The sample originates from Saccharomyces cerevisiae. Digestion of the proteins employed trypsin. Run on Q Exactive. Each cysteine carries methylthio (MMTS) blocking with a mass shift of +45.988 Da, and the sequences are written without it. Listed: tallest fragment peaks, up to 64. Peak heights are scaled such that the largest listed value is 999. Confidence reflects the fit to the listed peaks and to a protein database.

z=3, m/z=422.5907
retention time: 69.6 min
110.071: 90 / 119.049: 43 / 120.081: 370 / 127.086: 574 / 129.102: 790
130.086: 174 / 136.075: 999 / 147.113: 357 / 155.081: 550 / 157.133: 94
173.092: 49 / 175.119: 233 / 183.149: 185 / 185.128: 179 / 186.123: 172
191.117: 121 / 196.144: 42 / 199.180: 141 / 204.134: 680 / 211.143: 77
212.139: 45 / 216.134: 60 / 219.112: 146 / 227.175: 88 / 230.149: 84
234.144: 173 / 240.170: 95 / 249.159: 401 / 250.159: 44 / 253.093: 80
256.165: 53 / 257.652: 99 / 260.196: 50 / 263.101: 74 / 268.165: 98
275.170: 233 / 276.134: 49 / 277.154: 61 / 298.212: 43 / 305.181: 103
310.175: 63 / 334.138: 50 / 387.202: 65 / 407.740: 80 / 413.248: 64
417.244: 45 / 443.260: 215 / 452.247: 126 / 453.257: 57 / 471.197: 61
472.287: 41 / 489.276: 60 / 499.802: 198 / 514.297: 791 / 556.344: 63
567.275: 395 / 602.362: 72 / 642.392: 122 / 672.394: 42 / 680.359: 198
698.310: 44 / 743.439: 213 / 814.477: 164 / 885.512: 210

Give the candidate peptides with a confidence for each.
GPILAATKPLER
Posterior probability: 0.99

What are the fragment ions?
a2 at 127.086, b2 at 155.081, y1 at 175.119, a3 at 240.170, internal-LAA at 256.165, y4²⁺ at 257.652, b3 at 268.165, internal-ILA at 298.212, y7²⁺ at 407.740, y3 at 417.244, y8²⁺ at 443.260, y9²⁺ at 499.802, y4 at 514.297, y10²⁺ at 556.344, y5 at 642.392, y6 at 743.439, y7 at 814.477, y8 at 885.512